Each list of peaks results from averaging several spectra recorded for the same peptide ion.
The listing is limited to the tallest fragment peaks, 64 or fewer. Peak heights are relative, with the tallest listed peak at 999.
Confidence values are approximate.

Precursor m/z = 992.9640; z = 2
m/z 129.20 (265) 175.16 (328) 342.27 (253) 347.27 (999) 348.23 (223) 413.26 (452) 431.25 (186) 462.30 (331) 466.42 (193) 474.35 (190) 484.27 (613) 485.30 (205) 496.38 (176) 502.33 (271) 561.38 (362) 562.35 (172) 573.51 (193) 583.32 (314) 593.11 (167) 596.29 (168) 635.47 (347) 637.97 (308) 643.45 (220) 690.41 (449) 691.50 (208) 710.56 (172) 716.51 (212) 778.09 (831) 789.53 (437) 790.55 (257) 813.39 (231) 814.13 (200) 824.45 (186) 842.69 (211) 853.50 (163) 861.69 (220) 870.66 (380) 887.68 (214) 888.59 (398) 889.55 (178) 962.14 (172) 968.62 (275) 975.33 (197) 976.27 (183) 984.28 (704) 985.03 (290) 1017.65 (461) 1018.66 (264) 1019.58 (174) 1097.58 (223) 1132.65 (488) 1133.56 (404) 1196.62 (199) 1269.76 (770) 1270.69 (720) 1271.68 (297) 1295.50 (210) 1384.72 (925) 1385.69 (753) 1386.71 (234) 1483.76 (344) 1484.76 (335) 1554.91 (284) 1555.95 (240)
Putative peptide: SGTGGAAVDHDEVVEVDATR (confidence 0.99)
Mods: none
Monoisotopic mass: 1983.9134 Da
Bonds covered: 15 of 19
Order not shown by the fragments: S1-T3, A18-T19
Assigned peaks: y1 at 175.16, b5-H2O at 342.27, y3 at 347.27, b6-H2O at 413.26, b6 at 431.25, y4 at 462.30, a7 at 474.35, b7-H2O at 484.27, b7-H2O isotope at 485.30, b7 at 502.33, y5 at 561.38, y5 isotope at 562.35, b8-H2O at 583.32, y11++ at 635.47, y6 at 690.41, y6 isotope at 691.50, b9 at 716.51, y14++ at 778.09, y7 at 789.53, y7 isotope at 790.55, y15++ at 813.39, b10 at 853.50, y17-H2O++ at 861.69, y17++ at 870.66, y8 at 888.59, y8 isotope at 889.55, b11 at 968.62, precursor-H2O++ at 984.28, y9 at 1017.65, y9 isotope at 1018.66, b12 at 1097.58, y10 at 1132.65, y10 isotope at 1133.56, b13 at 1196.62, y11 at 1269.76, y11 isotope at 1270.69, y12 at 1384.72, y12 isotope at 1385.69, y13 at 1483.76, y13 isotope at 1484.76, y14 at 1554.91, y14 isotope at 1555.95

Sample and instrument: Species sampled: Zea mays. Ions fragmented via HCD. Fragment tolerance: 0.5 m/z.